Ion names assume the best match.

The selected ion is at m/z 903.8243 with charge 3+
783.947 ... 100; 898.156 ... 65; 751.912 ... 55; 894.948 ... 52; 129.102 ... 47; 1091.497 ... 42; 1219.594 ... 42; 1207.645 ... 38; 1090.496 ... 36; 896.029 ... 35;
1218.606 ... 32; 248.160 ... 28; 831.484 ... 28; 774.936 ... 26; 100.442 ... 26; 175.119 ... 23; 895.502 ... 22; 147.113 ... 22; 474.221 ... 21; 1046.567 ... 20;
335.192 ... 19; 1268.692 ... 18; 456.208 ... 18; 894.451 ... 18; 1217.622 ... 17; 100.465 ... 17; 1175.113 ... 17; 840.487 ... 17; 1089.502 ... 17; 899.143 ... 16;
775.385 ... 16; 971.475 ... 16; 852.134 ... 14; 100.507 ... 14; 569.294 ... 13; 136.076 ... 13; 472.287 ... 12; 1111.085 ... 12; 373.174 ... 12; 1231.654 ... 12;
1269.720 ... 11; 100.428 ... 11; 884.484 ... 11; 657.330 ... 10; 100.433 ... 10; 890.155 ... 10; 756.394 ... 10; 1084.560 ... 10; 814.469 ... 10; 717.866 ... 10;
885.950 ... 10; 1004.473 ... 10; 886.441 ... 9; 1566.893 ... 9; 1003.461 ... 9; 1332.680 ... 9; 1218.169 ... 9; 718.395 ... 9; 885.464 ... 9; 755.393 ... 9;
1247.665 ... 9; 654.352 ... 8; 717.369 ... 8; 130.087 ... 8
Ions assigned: y1 +K (147.113) | y2 +T (248.160) | y13++ (751.912) | b11 (1207.645) | b19++ (1046.567) | b20++ +E (1111.085) | b21++ +Q (1175.113) | b22++ +L (1231.654) | y1-H2O (129.102) | y1-NH3 (130.087) | prec-NH3+++ (898.156)
Best match: RILEQAGINPDIRTGQLTDEQLTK
Probability correct: 90%
Mods: none
Formula: C115H197N35O40
Error: +2.0 ppm
Explained intensity: 25%
Cleavages seen: 6 of 23
Source protein: Small ribosomal subunit protein uS13 (rpsM, B2UNG5)
Species: Akkermansia muciniphila
Order taken from the database: R1-D11, I12-D19

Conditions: Sample from Akkermansia muciniphila ATCC BAA-835. The sample: strain: MucT (ATCC BAA-835); material: cells; medium: basal medium; treatment: vehicle control; time: 21 h. Protein cleavage by trypsin. Fragmentation: HCD; instrument: Orbitrap Exploris 480.